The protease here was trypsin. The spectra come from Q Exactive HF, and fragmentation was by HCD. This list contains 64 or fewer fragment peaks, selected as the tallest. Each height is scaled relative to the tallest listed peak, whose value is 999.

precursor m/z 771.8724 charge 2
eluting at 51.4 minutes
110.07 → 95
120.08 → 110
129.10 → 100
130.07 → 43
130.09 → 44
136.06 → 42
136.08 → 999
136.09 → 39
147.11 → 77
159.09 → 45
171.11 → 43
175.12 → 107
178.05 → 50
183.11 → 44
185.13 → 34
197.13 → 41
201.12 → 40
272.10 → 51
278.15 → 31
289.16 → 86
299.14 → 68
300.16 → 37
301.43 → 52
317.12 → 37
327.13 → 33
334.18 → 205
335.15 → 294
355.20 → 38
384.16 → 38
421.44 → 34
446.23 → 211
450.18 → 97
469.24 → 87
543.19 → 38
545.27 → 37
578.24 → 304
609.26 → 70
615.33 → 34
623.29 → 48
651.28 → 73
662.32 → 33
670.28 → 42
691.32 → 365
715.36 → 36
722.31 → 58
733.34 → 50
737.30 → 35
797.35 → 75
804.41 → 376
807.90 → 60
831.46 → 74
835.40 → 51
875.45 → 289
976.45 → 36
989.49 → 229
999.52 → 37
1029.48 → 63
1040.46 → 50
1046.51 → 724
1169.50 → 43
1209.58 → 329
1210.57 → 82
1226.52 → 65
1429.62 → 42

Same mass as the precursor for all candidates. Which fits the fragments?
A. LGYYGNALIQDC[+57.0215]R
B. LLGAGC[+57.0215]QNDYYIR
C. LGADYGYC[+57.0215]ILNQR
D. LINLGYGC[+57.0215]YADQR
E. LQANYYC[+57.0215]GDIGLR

A, i.e. LGYYGNALIQDC[+57.0215]R.

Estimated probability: 0.99
What each peak is: {"175.12": "y(1)", "335.15": "y(2)", "450.18": "y(3)", "578.24": "y(4)", "691.32": "y(5)", "804.41": "y(6)", "875.45": "y(7)", "989.49": "y(8)", "1046.51": "y(9)", "1209.58": "y(10)", "171.11": "b(2)", "334.18": "b(3)", "1029.48": "y(9)-NH3", "651.28": "b(6)-NH3", "722.31": "b(7)-NH3", "835.40": "b(8)-NH3", "185.13": "internal-AL", "299.14": "internal-YY-CO", "327.13": "internal-YY", "384.16": "internal-GYY", "136.08": "imm. Y"}